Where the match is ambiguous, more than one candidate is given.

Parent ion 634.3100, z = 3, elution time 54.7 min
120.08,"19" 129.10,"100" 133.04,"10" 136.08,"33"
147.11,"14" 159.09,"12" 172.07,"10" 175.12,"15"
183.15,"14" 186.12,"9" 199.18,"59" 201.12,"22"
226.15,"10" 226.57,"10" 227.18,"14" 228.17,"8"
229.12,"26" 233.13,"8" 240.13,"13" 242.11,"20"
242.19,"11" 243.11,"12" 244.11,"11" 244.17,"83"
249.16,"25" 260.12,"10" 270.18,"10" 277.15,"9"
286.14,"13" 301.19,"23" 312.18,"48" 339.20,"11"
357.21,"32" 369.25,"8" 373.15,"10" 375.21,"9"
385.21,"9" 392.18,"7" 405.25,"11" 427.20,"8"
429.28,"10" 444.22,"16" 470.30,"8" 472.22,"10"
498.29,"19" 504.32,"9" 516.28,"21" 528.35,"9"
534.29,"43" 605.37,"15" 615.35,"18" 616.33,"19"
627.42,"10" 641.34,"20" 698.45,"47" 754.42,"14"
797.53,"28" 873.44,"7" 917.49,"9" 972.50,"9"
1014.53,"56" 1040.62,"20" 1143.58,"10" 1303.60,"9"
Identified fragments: 175.12 [y1 +R] | 312.18 [y2 +H] | 427.20 [y3 +D] | 641.34 [y5 +TI] | 754.42 [y6 +L] | 917.49 [y7 +Y] | 1014.53 [y8 +P] | 1143.58 [y9 +E] | 1303.60 [y10 +C(cam)] | 227.18 [b2 +II] | 199.18 [a2] | 243.11 [int(NGA)] | 133.04 [immonium C(cam)] | 136.08 [immonium Y]
Best hit: IINGAEC(cam)EPYLTIDHR
Confidence: 99%
Bond coverage: 10 of 15
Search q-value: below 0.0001
Source protein: Ion-translocating oxidoreductase complex subunit C (rnfC, H9U9Z4)
Protein's organism: Fervidobacterium pennivorans
Observed mass: 1899.908 Da

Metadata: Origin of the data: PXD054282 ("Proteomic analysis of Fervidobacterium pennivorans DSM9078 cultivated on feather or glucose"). Derived from Fervidobacterium pennivorans DSM 9078. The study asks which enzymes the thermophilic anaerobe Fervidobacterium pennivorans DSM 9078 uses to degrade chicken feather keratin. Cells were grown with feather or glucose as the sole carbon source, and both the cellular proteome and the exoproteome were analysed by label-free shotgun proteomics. Digested with trypsin. Spectra from Orbitrap Exploris 480.